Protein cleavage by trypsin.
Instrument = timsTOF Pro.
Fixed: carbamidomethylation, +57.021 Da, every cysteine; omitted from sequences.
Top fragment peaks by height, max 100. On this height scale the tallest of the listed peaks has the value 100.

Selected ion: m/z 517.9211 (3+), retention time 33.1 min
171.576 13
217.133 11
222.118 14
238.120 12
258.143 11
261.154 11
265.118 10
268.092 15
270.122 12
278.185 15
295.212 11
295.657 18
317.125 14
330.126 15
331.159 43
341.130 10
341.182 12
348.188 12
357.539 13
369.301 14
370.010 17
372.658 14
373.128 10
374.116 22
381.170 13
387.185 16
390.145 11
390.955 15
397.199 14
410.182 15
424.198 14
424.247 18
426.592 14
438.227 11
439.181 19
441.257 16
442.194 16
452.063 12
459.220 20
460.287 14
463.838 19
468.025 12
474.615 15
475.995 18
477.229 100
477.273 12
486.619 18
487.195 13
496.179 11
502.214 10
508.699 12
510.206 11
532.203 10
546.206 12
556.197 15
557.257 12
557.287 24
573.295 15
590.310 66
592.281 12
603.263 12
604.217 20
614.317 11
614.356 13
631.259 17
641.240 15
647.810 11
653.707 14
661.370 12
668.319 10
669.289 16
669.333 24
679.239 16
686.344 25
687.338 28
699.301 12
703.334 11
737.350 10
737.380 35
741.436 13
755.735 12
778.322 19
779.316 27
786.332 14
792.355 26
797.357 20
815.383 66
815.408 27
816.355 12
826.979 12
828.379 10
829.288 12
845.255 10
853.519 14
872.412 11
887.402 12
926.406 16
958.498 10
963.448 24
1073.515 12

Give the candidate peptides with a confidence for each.
1. ALKEDEEFIESNK (confidence 99%)

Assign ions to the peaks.
mz,ion
261.154,y(2)+
295.212,b(3)-H2O+
295.657,y(5)++
331.159,y(3)-NH3+
348.188,y(3)+
374.116,EDE internal
424.247,b(4)-H2O+
459.220,y(4)-H2O+
477.229,y(4)+
502.214,KEDE internal
557.287,b(5)+
573.295,y(5)-NH3+
590.310,y(5)+
668.319,b(6)-H2O+
686.344,b(6)+
703.334,b(12)++
737.380,y(6)+
797.357,b(7)-H2O+
815.383,b(7)+

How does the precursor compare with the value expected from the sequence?
With a calculated m/z of 517.9227, the error comes to -3.2 ppm.

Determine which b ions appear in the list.
b5, b6, b7 and b12.